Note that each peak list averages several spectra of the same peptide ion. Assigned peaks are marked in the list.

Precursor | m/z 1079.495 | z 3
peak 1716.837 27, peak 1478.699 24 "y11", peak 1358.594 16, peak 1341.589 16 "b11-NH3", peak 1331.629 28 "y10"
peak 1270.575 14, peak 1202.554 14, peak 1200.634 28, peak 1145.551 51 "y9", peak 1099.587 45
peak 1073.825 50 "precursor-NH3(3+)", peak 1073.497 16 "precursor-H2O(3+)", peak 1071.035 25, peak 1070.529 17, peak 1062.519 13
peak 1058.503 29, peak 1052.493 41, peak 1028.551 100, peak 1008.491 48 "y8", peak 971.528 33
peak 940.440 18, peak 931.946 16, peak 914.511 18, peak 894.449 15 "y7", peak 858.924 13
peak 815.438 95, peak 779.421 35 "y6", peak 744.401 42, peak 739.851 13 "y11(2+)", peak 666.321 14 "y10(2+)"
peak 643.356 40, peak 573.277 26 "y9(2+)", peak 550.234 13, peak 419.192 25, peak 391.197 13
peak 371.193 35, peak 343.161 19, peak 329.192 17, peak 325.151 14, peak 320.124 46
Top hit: QLDLYHMQEEAPGM[Oxidation]VFWHNDGWTIFR (low, 60%); or QLDLYHM[Oxidation]QEEAPGMVFWHNDGWTIFR (very low, 30%)
These differ only in where the modification sits.
Protein: Threonine--tRNA ligase (thrS, P0A8M3)
Protein positions: 250-275
Protein's organism: Escherichia coli

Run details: Organism(s): Escherichia coli. Fragmentation by HCD.